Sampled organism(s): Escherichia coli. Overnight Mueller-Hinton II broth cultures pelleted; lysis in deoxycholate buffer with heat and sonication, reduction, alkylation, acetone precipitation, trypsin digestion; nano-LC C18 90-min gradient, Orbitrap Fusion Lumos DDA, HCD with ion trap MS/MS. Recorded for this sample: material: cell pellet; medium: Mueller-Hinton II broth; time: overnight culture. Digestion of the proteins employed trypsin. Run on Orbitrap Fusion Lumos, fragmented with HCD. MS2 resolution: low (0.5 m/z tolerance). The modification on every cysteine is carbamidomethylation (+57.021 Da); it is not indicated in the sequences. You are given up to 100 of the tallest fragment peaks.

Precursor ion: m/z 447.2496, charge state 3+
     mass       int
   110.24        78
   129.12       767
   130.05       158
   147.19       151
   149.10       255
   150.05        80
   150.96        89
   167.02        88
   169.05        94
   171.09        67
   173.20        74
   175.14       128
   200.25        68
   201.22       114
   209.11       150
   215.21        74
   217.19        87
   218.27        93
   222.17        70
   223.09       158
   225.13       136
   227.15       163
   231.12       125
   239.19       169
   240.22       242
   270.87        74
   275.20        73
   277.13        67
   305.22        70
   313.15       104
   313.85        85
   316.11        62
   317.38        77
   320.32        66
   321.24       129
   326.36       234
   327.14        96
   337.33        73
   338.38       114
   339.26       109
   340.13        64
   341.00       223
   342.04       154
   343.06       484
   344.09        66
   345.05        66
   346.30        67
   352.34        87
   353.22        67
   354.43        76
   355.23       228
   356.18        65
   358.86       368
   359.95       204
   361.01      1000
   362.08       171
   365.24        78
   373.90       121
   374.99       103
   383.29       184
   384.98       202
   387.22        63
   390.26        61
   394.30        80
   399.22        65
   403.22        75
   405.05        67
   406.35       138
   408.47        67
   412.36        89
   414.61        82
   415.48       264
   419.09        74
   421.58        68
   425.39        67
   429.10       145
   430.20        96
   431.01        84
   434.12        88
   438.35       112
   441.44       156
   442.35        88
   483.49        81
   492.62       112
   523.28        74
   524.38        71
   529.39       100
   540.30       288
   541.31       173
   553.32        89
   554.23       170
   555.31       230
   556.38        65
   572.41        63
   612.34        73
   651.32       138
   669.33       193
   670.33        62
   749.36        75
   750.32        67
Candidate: QKVTDVEGKHAK
Chance of being right: 99%
PTMs: none
Precursor error: +1.0 ppm
Matched intensity: 18%
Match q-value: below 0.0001
Protein's organism: Escherichia coli
Observed mass: 1338.727 Da
Order not fixed by the main ion series: Q1-D5, G8-K9
Ions assigned: 129.12 = y1-H2O or b2 2+, 540.30 = y5, 355.23 = y3, 384.98 = y7 2+, 669.33 = y6, 554.23 = b5-H2O, 441.44 = p-H2O 3+, 147.19 = y1, 218.27 = y2, 572.41 = b5, 670.33 = y6 13C